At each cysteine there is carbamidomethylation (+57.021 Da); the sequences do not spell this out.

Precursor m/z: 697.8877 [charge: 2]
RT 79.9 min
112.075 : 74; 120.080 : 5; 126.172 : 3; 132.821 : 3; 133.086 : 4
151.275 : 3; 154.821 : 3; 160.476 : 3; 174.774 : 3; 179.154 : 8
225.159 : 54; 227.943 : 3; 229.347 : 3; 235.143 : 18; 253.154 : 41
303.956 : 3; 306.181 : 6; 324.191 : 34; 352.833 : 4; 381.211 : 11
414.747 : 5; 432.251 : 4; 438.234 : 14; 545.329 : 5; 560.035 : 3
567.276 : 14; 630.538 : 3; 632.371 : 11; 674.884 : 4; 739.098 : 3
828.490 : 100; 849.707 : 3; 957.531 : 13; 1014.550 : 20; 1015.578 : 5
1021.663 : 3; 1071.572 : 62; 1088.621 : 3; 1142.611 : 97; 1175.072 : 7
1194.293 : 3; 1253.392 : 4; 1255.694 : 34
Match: [Acetyl]-PLAGGEPVSLGSLR
Certainty: very high, 99%
Molecular formula: C61H103N17O20; Theoretical neutral mass: 1393.7565 Da; Error: +3.1 ppm; Explained intensity: 87%; Bond coverage: 8 of 13; Source protein: Glutathione peroxidase 1 (GPX1, P07203); Species: Homo sapiens; Measured neutral mass: 1393.761 Da; Residues the ladder does not order: P7-V8, S9-L10, G11-R14
Peak assignments:
112.075 : 74 [a1]; 120.080 : 5 [unassigned]; 126.172 : 3 [unassigned]; 132.821 : 3 [unassigned]; 133.086 : 4 [unassigned]
151.275 : 3 [unassigned]; 154.821 : 3 [unassigned]; 160.476 : 3 [unassigned]; 174.774 : 3 [unassigned]; 179.154 : 8 [unassigned]
225.159 : 54 [a2]; 227.943 : 3 [unassigned]; 229.347 : 3 [unassigned]; 235.143 : 18 [b2-H2O]; 253.154 : 41 [b2]
303.956 : 3 [unassigned]; 306.181 : 6 [b3-H2O]; 324.191 : 34 [b3]; 352.833 : 4 [unassigned]; 381.211 : 11 [b4]
414.747 : 5 [y8²⁺]; 432.251 : 4 [y4]; 438.234 : 14 [b5]; 545.329 : 5 [unassigned]; 560.035 : 3 [unassigned]
567.276 : 14 [b6]; 630.538 : 3 [unassigned]; 632.371 : 11 [y6]; 674.884 : 4 [unassigned]; 739.098 : 3 [unassigned]
828.490 : 100 [y8]; 849.707 : 3 [unassigned]; 957.531 : 13 [y9]; 1014.550 : 20 [y10]; 1015.578 : 5 [unassigned]
1021.663 : 3 [unassigned]; 1071.572 : 62 [y11]; 1088.621 : 3 [unassigned]; 1142.611 : 97 [y12]; 1175.072 : 7 [unassigned]
1194.293 : 3 [unassigned]; 1253.392 : 4 [unassigned]; 1255.694 : 34 [y13]

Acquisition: Origin (species): Homo sapiens. Peptides were produced with trypsin as the protease. Which fragmentation method? HCD.